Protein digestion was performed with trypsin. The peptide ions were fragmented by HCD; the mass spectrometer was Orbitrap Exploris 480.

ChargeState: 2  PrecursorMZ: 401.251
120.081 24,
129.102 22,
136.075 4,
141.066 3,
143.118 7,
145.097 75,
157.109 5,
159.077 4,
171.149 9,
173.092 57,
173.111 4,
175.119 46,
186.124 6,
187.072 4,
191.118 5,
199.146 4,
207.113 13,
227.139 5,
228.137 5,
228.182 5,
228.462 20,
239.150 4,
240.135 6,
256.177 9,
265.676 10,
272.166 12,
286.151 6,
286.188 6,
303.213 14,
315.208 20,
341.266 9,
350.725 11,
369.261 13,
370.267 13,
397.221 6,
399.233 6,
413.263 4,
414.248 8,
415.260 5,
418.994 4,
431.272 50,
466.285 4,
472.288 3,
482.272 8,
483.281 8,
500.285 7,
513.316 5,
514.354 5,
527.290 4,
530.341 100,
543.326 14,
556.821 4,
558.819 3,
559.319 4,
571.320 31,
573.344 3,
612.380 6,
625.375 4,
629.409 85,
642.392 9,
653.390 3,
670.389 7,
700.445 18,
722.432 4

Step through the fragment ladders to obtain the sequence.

The 2+ precursor at m/z 401.251 corresponds to a neutral mass of 800.487 Da.

y series (read from the C-terminus; start 19.018, water plus a proton):
y1 175.119: +156.101 = R
y2 303.213: +128.094 = K
y3 431.272: +128.059 = Q
y4 530.341: +99.069 = V
y5 629.409: +99.068 = V
y6 700.445: +71.036 = A
Taking the last y ion from MH+ leaves 101.05 = T

For the matched peptide, TAVVQKR, the calculated mass is 800.487 Da.

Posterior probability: 99%
Interpreted peaks: 530.341 is y4+; 629.409 is y5+; 145.097 is a2+; 173.092 is b2+; 431.272 is y3+; 175.119 is y1+; 315.208 is y5++; 700.445 is y6+; 303.213 is y2+; 350.725 is y6++; 265.676 is y4++; 171.149 is internal VV-CO; 414.248 is y3-NH3+; 286.188 is y2-NH3+; 612.380 is y5-NH3+; 513.316 is y4-NH3+; 157.109 is y1-H2O+; 413.263 is y3-H2O+; 199.146 is internal VV